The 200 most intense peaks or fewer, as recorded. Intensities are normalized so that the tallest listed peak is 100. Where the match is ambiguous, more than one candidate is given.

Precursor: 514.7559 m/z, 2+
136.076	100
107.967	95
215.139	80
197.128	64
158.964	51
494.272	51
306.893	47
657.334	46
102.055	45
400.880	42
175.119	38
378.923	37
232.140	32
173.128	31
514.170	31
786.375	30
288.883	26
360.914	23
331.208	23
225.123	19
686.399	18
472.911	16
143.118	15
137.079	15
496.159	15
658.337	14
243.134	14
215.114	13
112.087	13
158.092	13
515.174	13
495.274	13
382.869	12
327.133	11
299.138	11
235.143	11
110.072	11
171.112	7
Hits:
* ELEYYVGR (confidence 99%)
Modified residues: none | Elemental formula: C47H69N11O15 | Monoisotopic mass: 1027.4975 Da | Intensity explained: 51% | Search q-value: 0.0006 | Source protein: NPC intracellular cholesterol transporter 1 (Npc1, G3V7K5) | Protein's organism: Rattus norvegicus | Residues whose order the peaks leave open: E1-L2
Peak assignments:
102.055  a_1+
112.087  Imm-R-NH3
136.076  Imm-Y
137.079  Imm-Y 13C
158.092  y_1-NH3+
175.119  y_1+
215.114  y_2-NH3+
215.139  a_2+
225.123  b_2-H2O+
232.140  y_2+
243.134  b_2+
299.138  int YY-CO
327.133  int YY
331.208  y_3+
494.272  y_4+
495.274  y_4+ 13C
657.334  y_5+
658.337  y_5+ 13C
786.375  y_6+

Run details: The sample originates from Rattus norvegicus. Recorded for this sample: method: nanoLC-MS/MS, data-dependent acquisition, label-free. The peptides result from digestion with trypsin.